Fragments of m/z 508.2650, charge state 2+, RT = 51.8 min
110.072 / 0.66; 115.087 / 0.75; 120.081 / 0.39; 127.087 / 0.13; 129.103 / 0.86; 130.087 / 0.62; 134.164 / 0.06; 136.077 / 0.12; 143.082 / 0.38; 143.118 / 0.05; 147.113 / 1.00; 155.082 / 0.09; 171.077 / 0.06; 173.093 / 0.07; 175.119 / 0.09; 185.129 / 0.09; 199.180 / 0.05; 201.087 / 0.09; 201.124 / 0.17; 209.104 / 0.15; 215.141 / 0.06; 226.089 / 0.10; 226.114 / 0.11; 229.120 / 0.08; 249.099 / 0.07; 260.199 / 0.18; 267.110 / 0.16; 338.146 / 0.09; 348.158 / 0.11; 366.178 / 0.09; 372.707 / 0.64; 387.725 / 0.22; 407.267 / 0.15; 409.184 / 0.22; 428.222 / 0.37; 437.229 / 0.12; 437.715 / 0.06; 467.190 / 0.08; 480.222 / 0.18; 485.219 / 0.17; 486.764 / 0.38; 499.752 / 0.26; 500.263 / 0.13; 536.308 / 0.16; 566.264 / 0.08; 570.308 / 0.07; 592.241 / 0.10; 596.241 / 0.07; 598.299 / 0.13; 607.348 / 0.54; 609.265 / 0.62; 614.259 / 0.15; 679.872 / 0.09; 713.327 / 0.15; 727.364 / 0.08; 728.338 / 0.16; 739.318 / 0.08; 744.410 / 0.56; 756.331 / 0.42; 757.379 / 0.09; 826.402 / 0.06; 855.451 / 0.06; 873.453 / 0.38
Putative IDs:
- [Carbamyl]-VEHAEFLK	90%
Chemical formula: C46H70N12O14; Intensity explained: 76%; Bonds covered: 7 of 7; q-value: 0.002; Source protein: Gelsolin (GSN, A0ABM5F7C1); Residues: 25-32
Fragment annotation:
110.072 / 0.66 <imm. H>; 115.087 / 0.75 <a1>; 120.081 / 0.39 <imm. F>; 127.087 / 0.13 <n/a>; 129.103 / 0.86 <y1-H2O>; 130.087 / 0.62 <y1-NH3>; 134.164 / 0.06 <n/a>; 136.077 / 0.12 <n/a>; 143.082 / 0.38 <b1>; 143.118 / 0.05 <n/a>; 147.113 / 1.00 <y1>; 155.082 / 0.09 <n/a>; 171.077 / 0.06 <n/a>; 173.093 / 0.07 <internal AE-CO>; 175.119 / 0.09 <n/a>; 185.129 / 0.09 <n/a>; 199.180 / 0.05 <n/a>; 201.087 / 0.09 <internal AE>; 201.124 / 0.17 <n/a>; 209.104 / 0.15 <internal HA>; 215.141 / 0.06 <n/a>; 226.089 / 0.10 <n/a>; 226.114 / 0.11 <n/a>; 229.120 / 0.08 <n/a>; 249.099 / 0.07 <internal EH-H2O>; 260.199 / 0.18 <y2>; 267.110 / 0.16 <internal EH>; 338.146 / 0.09 <internal EHA>; 348.158 / 0.11 <internal AEF>; 366.178 / 0.09 <n/a>; 372.707 / 0.64 <y6(2+)>; 387.725 / 0.22 <n/a>; 407.267 / 0.15 <y3>; 409.184 / 0.22 <b3>; 428.222 / 0.37 <y7-H2O(2+)>; 437.229 / 0.12 <y7(2+)>; 437.715 / 0.06 <n/a>; 467.190 / 0.08 <internal EHAE>; 480.222 / 0.18 <b4>; 485.219 / 0.17 <internal HAEF>; 486.764 / 0.38 <n/a>; 499.752 / 0.26 <precursor-NH3(2+)>; 500.263 / 0.13 <n/a>; 536.308 / 0.16 <y4>; 566.264 / 0.08 <n/a>; 570.308 / 0.07 <n/a>; 592.241 / 0.10 <n/a>; 596.241 / 0.07 <n/a>; 598.299 / 0.13 <n/a>; 607.348 / 0.54 <y5>; 609.265 / 0.62 <b5>; 614.259 / 0.15 <n/a>; 679.872 / 0.09 <n/a>; 713.327 / 0.15 <n/a>; 727.364 / 0.08 <n/a>; 728.338 / 0.16 <a6>; 739.318 / 0.08 <n/a>; 744.410 / 0.56 <y6>; 756.331 / 0.42 <b6>; 757.379 / 0.09 <n/a>; 826.402 / 0.06 <n/a>; 855.451 / 0.06 <n/a>; 873.453 / 0.38 <y7>

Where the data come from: Species listed for the study: Anolis carolinensis and Pogona vitticeps. Experimental condition: material: back skin. The sample was digested using trypsin. Measured on Orbitrap Exploris 480 (HCD).